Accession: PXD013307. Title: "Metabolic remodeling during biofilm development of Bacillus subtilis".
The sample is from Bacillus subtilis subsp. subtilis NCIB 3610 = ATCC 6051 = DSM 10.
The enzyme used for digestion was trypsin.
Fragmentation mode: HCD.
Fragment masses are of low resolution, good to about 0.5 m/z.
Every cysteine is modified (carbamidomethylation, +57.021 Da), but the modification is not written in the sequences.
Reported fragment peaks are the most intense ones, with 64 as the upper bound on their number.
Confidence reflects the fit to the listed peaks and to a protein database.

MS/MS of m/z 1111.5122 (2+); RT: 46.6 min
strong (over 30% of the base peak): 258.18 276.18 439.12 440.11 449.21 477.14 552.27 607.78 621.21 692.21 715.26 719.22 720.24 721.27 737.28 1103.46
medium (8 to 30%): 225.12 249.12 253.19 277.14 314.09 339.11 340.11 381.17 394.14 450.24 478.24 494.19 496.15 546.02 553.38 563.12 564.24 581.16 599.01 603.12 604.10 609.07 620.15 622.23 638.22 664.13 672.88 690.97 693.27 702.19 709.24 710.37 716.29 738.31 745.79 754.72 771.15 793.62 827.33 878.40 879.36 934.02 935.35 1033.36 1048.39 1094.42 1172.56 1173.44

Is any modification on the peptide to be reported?
No, nothing to report.

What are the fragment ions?
276.18 (y2+), 439.12 (y3+), 552.27 (y4+), 715.26 (y5+), 878.40 (y6+), 1172.56 (y8+), 494.19 (b4+), 581.16 (b5+), 638.22 (b6+), 737.28 (b7+), 935.35 (b9+), 672.88 (b12++), 225.12 (b2-NH3+), 339.11 (b3-H2O+), 477.14 (b4-NH3+), 563.12 (b5-H2O+), 564.24 (b5-NH3+), 620.15 (b6-H2O+), 621.21 (b6-NH3+), 719.22 (b7-H2O+), 720.24 (b7-NH3+), 1033.36 (b10-NH3+), 709.24 (a7+), 1103.46 (parent-NH3++), 478.24 (b4-NH3+ 13C), 622.23 (b6-NH3+ 13C), 716.29 (y5+ 13C), 721.27 (b7-NH3+ 13C), 738.31 (b7+ 13C), 1173.44 (y8+ 13C)

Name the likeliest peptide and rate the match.
QLDHSGVPTDYMYYLYEK
Match probability: 99%

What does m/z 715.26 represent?
m/z 715.26 is labelled y5+, which refers to the last 5 residues (YLYEK), charge 1+.